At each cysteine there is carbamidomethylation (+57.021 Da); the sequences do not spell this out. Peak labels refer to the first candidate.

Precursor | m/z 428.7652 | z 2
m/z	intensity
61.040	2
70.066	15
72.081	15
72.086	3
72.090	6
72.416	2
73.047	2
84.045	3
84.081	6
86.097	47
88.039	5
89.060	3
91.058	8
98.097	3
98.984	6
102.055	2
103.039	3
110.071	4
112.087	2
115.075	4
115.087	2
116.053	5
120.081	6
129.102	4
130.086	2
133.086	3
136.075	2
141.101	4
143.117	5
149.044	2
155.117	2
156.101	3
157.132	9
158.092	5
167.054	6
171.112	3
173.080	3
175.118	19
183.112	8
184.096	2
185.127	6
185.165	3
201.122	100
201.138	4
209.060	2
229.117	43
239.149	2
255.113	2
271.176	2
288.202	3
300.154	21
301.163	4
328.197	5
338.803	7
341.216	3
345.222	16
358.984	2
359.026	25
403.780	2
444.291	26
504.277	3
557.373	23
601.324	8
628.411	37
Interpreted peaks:
175.12,y1
288.20,y2
345.22,y3
444.29,y4
557.37,y5
628.41,y6
229.12,b2
300.15,b3
158.09,y1-NH3
271.18,y2-NH3
328.20,y3-NH3
88.04,a1
201.12,a2
143.12,internal-GI-CO
157.13,internal-LA-CO
171.11,internal-GI
185.13,internal-LA
341.22,internal-ALVG
72.08,imm(V)
86.10,imm(L/I)
112.09,imm(R-NH3)
Best match: DLALVGIR
ID confidence: very strong
Mods: none; Chemical formula: C38H69N11O11; Calculated monoisotopic mass: 855.5178 Da; Matched intensity: 68%; Bond coverage: 6 of 7; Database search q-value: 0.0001; Neutral mass: 855.516 Da; Residues whose order the peaks leave open: D1-L2

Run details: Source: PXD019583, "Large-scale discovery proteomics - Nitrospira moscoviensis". organism=Nitrospira moscoviensis. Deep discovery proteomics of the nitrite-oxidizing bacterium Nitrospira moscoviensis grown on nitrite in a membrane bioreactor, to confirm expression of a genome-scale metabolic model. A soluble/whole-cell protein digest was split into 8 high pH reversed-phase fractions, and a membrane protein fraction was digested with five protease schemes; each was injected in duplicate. Experimental condition: run type: fraction series; strain: M-1; genome: NZ_CP011801.1; material: cells; medium: NOB mineral salts medium with nitrite; setting: membrane bioreactor, steady state; extract: soluble protein fraction, high pH reversed-phase fractionated; fraction: high pH fraction 4. Protease for the digest: trypsin. MS used: Q Exactive.